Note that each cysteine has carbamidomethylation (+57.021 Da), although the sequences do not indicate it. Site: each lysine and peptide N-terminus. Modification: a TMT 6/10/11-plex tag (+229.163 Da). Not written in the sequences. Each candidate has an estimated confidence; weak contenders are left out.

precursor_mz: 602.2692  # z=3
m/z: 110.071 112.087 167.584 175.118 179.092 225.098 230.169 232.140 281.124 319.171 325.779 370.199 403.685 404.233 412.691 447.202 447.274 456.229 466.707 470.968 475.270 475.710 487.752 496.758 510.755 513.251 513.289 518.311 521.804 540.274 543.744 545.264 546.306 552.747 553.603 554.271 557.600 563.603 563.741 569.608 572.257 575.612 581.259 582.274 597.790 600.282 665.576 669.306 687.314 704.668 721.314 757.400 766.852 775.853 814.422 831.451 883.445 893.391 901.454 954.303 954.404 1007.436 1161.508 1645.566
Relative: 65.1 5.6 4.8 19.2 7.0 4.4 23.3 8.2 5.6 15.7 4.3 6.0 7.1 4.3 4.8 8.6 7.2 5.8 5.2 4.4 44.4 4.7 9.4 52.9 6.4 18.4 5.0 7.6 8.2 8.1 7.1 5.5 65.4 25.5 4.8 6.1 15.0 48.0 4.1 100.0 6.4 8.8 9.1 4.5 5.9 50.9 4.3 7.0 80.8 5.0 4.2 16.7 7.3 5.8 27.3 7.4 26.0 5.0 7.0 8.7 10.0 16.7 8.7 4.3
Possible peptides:
1. SSAAGPGGS(+79.97)HSSGHSGR - more likely than not, 80%
2. SSAAGPGGSHS(+79.97)SGHSGR - less likely, 20%
Protein's organism: Chlamydomonas reinhardtii
Annotation (best match): Imm-H = 110.071 | Imm-R-17 = 112.087 | y1 = 175.118 | internal-HS = 225.098 | whole tag = 230.169 | y2 = 232.140 | y3 = 319.171 | y8-18^2 = 403.685 | b2 = 404.233 | y8^2 = 412.691 | y9-98^2 = 447.202 | a3 = 447.274 | y4 = 456.229 | b3 = 475.270 | y10-98^2 = 475.710 | b10-98^2 = 510.755 | y5 = 513.251 | a4 = 518.311 | b4 = 546.306 | y12-98^2 = 552.747 | b11-98^2 = 554.271 | precursor-98^3 = 569.608 | y13-98^2 = 581.259 | y6-18 = 582.274 | b12-98^2 = 597.790 | y6 = 600.282 | y7-18 = 669.306 | y7 = 687.314 | b7 = 757.400 | b16-98^2 = 766.852 | b8 = 814.422 | b9-98 = 883.445 | y9-98 = 893.391 | y11-98 = 1007.436 | y13-98 = 1161.508

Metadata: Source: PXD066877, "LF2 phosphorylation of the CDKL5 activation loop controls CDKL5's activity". The biological material was derived from Chlamydomonas reinhardtii. The sample: method: TMT 6-plex, Q Exactive Plus. The digestion used trypsin. Fragmentation = HCD.